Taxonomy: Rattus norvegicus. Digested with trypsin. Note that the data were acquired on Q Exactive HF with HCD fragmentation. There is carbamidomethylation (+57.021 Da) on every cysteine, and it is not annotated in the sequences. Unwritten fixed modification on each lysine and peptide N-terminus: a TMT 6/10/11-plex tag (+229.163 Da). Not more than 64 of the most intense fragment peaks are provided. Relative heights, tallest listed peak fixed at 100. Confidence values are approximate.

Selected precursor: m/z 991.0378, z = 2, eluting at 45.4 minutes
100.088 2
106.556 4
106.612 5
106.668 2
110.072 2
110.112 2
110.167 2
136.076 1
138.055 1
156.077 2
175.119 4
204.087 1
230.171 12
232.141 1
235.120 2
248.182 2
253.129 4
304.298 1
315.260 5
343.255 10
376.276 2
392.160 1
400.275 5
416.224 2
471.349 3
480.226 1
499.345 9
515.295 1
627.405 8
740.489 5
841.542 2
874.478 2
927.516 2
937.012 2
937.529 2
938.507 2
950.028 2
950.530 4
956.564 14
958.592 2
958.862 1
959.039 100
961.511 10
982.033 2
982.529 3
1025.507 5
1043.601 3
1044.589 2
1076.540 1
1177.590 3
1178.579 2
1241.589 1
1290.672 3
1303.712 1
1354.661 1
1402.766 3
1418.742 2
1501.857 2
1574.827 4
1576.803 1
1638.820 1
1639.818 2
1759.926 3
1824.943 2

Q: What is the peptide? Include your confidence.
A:
- IGVQLTDSPYVVASM[Oxidation]R [near certain]

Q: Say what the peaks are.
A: y1 = 175.119, y4 = 480.226, y9 = 1025.507, y11 = 1241.589, y12 = 1354.661, y15 = 1638.820, b1 = 343.255, b2 = 400.275, b3 = 499.345, b4 = 627.405, b5 = 740.489, b6 = 841.542, b7 = 956.564, b8 = 1043.601, b10 = 1303.712, b11 = 1402.766, b12 = 1501.857, y3-NH3 = 392.160, y4-CH4SO = 416.224, y5-CH4SO = 515.295, y8-CH4SO = 874.478, y9-CH4SO = 961.511, y10-CH4SO = 1076.540, y11-CH4SO = 1177.590, y12-CH4SO = 1290.672, y15-CH4SO = 1574.827, a1 = 315.260, a3 = 471.349, precursor-CH4SO(2+) = 959.039, precursor-H2O(2+) = 982.033, precursor-NH3(2+) = 982.529, Imm-Y = 136.076, intact tag = 230.171, y15 iso1 = 1639.818

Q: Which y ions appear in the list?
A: y1, y4, y9, y11, y12 and y15.